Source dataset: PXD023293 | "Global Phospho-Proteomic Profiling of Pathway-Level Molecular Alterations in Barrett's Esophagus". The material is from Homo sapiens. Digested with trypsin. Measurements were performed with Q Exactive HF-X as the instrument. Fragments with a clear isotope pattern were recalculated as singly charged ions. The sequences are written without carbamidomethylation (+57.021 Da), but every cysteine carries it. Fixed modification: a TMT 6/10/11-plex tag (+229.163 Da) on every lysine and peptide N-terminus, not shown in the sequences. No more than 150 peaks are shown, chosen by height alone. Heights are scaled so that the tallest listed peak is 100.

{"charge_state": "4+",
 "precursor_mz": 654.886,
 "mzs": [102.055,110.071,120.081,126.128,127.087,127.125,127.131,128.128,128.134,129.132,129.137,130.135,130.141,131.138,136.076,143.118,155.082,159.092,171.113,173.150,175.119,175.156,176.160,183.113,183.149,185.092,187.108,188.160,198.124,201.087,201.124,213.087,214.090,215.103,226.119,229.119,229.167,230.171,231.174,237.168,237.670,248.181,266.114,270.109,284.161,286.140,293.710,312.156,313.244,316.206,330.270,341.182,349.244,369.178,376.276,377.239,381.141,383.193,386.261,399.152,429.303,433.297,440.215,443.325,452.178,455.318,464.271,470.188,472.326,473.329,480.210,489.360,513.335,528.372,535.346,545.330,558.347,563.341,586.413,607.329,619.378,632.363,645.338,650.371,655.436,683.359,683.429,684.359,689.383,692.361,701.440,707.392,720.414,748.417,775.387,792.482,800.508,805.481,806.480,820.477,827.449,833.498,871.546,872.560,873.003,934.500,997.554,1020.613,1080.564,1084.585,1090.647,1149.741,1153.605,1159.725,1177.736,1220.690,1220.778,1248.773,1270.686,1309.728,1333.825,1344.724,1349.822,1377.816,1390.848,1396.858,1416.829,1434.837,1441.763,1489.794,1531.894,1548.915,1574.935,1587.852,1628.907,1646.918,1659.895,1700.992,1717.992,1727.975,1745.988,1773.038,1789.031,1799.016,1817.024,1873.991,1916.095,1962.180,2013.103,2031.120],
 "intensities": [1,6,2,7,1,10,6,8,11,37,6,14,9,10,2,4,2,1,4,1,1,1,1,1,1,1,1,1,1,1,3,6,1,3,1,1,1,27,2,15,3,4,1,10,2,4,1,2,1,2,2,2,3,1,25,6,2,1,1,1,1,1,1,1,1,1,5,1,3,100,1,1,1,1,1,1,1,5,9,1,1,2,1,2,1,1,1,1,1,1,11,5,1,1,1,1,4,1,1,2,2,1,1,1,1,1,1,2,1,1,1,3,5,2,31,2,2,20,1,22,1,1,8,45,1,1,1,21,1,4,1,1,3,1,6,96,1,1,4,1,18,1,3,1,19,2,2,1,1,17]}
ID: FSVSGLKAEGPDVAVDLPK (confidence 99%)
Modifications: only the fixed ones | Molecular formula: C111[13C]12H201N24[15N]3O34 | Calculated monoisotopic mass: 2615.5143 Da | Share of listed intensity explained: 86% | Bond coverage: 18 of 18 | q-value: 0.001 | Protein: Neuroblast differentiation-associated protein AHNAK (AHNAK, Q09666) | Location: 3482-3500 | Protein's organism: Homo sapiens | Observed mass: 2615.515 Da | Residues whose order the peaks leave open: none
Fragment ions:
102.055  imm E
120.081  imm F
126.128  tag reporter
127.087  int(GP-CO)
127.125  tag reporter
127.131  tag reporter
128.128  tag reporter
128.134  tag reporter
129.132  tag reporter
129.137  tag reporter
130.135  tag reporter
130.141  tag reporter
131.138  tag reporter
143.118  int(GL-CO)
155.082  int(GP)
171.113  int(GL)
185.092  int(PD-CO)
187.108  int(SV)
201.087  int(AE)
201.124  int(DL-CO)
213.087  int(PD)
214.090  int(PD)+i
215.103  int(DV)
229.119  int(DL)
230.171  cleaved tag
231.174  cleaved tag+i
237.168  y2(2+)
237.670  y2(2+)+i
270.109  int(GPD)
286.140  int(DVA)
293.710  y3(2+)
312.156  int(PDV)
349.244  a1
369.178  int(GPDV)
376.276  y1
377.239  b1
383.193  int(PDVA)
399.152  int(EGPD)
429.303  int(KA)
455.318  y2-H2O
464.271  b2
473.329  y2
528.372  int(GLK)
535.346  a3
545.330  b3-H2O
558.347  int(KAE)
563.341  b3
586.413  y3
632.363  b4-H2O
650.371  b4
683.429  y4-H2O
689.383  b5-H2O
701.440  y4
707.392  b5
792.482  a6
800.508  y5
820.477  b6
871.546  y6
1149.741  a7
1159.725  b7-H2O
1177.736  b7
1220.778  a8
1248.773  b8
1349.822  a9
1377.816  b9
1416.829  b10-H2O
1434.837  b10
1531.894  b11
1628.907  b12-H2O
1646.918  b12
1717.992  a13
1727.975  b13-H2O
1745.988  b13
1789.031  a14
1799.016  b14-H2O
1817.024  b14
1916.095  b15
2013.103  b16-H2O
2031.120  b16